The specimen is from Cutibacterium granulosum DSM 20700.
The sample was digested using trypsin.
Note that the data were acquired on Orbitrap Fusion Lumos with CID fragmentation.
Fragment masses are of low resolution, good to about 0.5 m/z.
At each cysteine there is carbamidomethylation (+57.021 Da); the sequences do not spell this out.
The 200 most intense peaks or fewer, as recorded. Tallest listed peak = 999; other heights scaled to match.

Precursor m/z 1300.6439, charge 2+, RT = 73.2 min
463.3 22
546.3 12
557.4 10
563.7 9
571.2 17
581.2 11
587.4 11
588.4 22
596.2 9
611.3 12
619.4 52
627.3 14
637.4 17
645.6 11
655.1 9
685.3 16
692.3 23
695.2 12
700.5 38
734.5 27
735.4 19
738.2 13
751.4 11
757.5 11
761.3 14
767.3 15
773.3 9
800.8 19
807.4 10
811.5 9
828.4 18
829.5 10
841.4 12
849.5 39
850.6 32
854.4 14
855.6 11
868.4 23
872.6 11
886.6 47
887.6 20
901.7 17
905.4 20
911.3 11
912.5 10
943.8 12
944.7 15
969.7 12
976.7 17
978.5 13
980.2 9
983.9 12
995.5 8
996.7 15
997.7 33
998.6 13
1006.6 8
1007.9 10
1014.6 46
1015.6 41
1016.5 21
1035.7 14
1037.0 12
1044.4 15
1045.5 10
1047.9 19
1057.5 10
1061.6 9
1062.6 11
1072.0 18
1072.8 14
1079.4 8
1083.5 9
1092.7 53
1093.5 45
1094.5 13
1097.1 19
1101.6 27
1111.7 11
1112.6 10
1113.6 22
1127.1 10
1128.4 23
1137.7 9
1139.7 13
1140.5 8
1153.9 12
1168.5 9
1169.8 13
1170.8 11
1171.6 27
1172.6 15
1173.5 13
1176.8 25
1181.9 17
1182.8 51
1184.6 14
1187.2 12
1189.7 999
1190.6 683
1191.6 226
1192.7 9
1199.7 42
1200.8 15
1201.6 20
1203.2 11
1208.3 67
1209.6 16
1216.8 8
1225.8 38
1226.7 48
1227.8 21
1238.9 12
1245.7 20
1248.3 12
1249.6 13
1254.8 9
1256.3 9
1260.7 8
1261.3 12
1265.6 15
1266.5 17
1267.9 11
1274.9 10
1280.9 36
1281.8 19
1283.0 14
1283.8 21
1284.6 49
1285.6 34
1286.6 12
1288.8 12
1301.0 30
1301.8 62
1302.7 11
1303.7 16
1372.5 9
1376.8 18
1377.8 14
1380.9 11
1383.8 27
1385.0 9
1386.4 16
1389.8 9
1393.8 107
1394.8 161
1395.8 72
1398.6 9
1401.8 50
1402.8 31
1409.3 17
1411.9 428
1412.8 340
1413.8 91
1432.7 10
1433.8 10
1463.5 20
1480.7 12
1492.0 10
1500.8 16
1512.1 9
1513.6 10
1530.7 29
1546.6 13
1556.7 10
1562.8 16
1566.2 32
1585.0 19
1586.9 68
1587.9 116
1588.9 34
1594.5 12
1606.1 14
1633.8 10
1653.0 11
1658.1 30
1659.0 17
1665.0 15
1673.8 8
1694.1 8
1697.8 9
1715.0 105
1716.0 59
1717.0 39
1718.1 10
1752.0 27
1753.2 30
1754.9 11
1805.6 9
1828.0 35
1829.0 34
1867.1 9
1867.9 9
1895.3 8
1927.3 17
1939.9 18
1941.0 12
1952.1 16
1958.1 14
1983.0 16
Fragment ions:
y4 463.3
y6 +GV 619.4
y7 +D 734.5
y8 +D 849.5
y10 +GW 1092.7
y11 +P 1189.7
y13 +VI 1401.8
y15 +GQ 1586.9
y17 +GA 1715.0
y18 +L 1828.0
b8 886.6
b10 +GA 1014.6
b12 +GQ 1199.7
b14 +VI 1411.9
b17 +PGW 1752.0
y11-H2O 1171.6
y13-H2O 1383.8
b10-NH3 997.7
b12-NH3 1182.8
b13-H2O 1280.9
b14-H2O 1393.8
b14-NH3 1394.8
b8 13C 887.6
b10-NH3 13C 998.6
y10 13C 1093.5
y11 13C 1190.6
b12 13C 1200.8
b14-NH3 13C 1395.8
y13 13C 1402.8
b14 13C 1412.8
y17 13C 1716.0
b17 13C 1753.2
y18 13C 1829.0
Interpretation: GEPLTFQLGAGQVIPGWDDGVQGMK (99%)
Modified residues: none; Calculated mass: 2599.2741 Da; Share of listed intensity explained: 56%; Bonds covered: 10 of 24; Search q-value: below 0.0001; Precursor neutral mass: 2599.273 Da